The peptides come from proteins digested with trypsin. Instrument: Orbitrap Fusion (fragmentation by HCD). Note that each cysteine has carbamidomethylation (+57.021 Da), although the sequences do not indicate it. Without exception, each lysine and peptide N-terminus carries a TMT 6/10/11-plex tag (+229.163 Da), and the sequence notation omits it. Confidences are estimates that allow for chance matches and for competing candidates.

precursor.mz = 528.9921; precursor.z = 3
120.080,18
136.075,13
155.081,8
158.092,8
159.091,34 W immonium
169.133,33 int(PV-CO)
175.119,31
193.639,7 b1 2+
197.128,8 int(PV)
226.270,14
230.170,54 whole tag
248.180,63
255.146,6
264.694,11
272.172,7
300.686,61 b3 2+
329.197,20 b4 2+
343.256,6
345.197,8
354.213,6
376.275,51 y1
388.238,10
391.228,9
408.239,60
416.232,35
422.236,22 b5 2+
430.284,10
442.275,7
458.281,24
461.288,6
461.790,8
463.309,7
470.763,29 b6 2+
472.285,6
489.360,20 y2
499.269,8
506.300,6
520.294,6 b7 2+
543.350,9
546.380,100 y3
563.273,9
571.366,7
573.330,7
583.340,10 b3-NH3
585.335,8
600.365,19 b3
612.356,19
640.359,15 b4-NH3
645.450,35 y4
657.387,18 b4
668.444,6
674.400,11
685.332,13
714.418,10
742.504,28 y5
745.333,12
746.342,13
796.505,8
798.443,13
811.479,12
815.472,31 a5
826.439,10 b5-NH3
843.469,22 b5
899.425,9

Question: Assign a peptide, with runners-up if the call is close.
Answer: RVDGWPVGLK [high, 99%]

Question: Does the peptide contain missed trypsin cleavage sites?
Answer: 1, after R1.

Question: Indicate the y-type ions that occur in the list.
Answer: y1, y2, y3, y4 and y5.

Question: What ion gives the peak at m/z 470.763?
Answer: m/z 470.763 is assigned as b6 2+, that is, the first 6 residues (RVDGWP), charge 2+.

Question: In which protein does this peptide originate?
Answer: Ubiquitin carboxyl-terminal hydrolase 28 (USP28, Q96RU2), residues 156 to 165.